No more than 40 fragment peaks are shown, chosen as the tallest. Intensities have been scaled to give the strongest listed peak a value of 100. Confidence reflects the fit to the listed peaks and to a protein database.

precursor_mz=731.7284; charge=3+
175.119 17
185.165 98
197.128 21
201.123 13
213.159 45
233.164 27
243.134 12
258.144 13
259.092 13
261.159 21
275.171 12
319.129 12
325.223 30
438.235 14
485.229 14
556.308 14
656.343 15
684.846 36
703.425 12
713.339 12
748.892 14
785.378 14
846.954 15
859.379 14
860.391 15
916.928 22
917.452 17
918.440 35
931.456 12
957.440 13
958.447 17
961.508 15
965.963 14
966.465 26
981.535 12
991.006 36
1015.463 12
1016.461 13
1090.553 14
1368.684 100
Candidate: VISSNPVKPPEFIEFAYQK
Probability correct: 0.90
Molecular formula: C104H157N23O29
Precursor error: +5.3 ppm
Intensity explained: 61%
Backbone bonds with an ion: 8 of 18
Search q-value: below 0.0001
Species: Aquifex aeolicus
Neutral mass: 2192.163 Da
Residues whose order the peaks leave open: V1-I2, S3-N5, P6-V7, P9-I13, F15-A16, Q18-K19
Annotated peaks: 275.171 [y2], 438.235 [y3], 656.343 [y5], 785.378 [y6], 1368.684 [y11], 684.846 [y11^2+], 748.892 [y12^2+], 846.954 [y14^2+], 991.006 [y17^2+], 213.159 [b2], 258.144 [y2-NH3], 185.165 [a2], 197.128 [int. PV], 201.123 [int. IS], 233.164 [int. FI-CO], 243.134 [int. IE], 261.159 [int. FI], 325.223 [int. PVK]

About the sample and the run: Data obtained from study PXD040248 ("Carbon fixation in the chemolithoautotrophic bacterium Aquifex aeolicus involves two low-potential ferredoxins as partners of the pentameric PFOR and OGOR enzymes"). The biological material was derived from Aquifex aeolicus. Protease used: trypsin. The spectra come from Q Exactive, and fragmentation was by HCD.